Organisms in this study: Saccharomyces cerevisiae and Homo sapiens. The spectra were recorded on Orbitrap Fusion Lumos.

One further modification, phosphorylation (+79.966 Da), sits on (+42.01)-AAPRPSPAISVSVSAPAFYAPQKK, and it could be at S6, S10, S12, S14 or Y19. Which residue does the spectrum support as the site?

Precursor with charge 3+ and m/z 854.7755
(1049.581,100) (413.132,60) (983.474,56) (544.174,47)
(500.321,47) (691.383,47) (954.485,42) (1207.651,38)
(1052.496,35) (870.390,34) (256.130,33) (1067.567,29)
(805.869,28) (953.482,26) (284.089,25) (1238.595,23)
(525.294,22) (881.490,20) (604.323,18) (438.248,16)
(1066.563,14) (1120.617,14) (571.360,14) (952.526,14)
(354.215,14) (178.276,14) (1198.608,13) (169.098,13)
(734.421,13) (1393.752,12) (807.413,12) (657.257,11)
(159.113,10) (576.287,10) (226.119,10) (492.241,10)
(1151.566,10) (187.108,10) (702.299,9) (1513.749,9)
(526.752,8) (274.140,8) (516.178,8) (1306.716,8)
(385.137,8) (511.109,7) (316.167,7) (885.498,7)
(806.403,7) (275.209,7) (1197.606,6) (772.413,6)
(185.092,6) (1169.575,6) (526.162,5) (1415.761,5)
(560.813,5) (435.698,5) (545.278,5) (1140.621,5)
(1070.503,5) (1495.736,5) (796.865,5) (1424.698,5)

Agreement with b9(2+) at 492.241, b8 at 870.390 and b9 at 983.474 is found for S6 but not for S10. b8 at 870.390, b9 at 983.474 and y13 at 1393.752 can be explained by S6 but not by S12. A fit to b8 at 870.390, b9 at 983.474 and y11 at 1207.651 is obtained with S6 and not with S14. The peptide is (+42.01)-AAPRPS(+79.97)PAISVSVSAPAFYAPQKK; the site is S6.

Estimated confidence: firm
Marked peaks: y2 (275.209) | y4 (500.321) | y5 (571.360) | y6 (734.421) | y7 (881.490) | y8 (952.526) | y9 (1049.581) | y9(2+) (525.294) | y10 (1120.617) | y10(2+) (560.813) | y11 (1207.651) | y11(2+) (604.323) | y12 (1306.716) | y13 (1393.752) | b2 (185.092) | b4 (438.248) | b6 (702.299) | b8 (870.390) | b8(2+) (435.698) | b9 (983.474) | b9(2+) (492.241) | b10 (1070.503) | b11 (1169.575) | b15 (1513.749) | b8-H3PO4 (772.413) | b9-H3PO4 (885.498) | b10-H2O (1052.496) | b10-H2O(2+) (526.752) | b11-H2O (1151.566) | b11-H2O(2+) (576.287) | b12-H2O (1238.595) | b14-H2O (1424.698) | b15-H3PO4 (1415.761) | b15-H2O (1495.736) | int SV-CO (159.113) | int AP (169.098) | int SV (187.108) | int PQ (226.119) | int SAP (256.130) | int SVS (274.140) | int PAF (316.167) | int PQK (354.215)